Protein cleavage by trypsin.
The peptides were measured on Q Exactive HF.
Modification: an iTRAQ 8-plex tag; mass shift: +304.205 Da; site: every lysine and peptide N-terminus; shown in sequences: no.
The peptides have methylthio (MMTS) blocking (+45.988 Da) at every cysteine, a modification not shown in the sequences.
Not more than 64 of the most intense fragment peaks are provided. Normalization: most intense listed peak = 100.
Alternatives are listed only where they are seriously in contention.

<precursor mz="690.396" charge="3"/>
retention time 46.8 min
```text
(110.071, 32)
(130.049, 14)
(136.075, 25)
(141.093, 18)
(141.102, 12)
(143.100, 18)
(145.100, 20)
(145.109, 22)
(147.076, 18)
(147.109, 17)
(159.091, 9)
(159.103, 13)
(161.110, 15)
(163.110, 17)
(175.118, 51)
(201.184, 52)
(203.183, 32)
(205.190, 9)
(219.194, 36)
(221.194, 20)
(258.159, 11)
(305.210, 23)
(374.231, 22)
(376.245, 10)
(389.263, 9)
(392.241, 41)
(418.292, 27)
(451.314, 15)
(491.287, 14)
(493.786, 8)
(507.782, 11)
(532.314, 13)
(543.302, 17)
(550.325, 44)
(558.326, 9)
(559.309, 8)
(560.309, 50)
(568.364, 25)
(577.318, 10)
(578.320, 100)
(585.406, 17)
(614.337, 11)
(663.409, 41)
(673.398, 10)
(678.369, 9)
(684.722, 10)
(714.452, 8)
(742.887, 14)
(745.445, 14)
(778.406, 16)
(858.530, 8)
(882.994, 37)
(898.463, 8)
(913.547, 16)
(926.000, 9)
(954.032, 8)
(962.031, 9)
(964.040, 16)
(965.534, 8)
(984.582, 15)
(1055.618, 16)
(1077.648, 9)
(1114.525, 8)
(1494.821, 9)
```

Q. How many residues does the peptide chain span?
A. A total of 17 residues.

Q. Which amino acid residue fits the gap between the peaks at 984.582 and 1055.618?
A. Delta = 71.036; match: alanine (A) (residue mass 71.037).

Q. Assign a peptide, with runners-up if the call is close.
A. GGRPENVAAAQEALLLR - 99%

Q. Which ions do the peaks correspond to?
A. 175.118 [y1 +R] | 585.406 [y5] | 714.452 [y6 +E] | 913.547 [y8 +AQ] | 984.582 [y9 +A] | 1055.618 [y10 +A] | 1494.821 [y14] | 507.782 [b7++] | 543.302 [b8++ +A] | 614.337 [b10++ +AA] | 678.369 [b11++ +Q] | 742.887 [b12++ +E] | 778.406 [b13++ +A] | 558.326 [b3-NH3] | 898.463 [b6-NH3] | 684.722 [parent-NH3+++] | 305.210 [cleaved tag]

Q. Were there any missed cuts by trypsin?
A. No, none.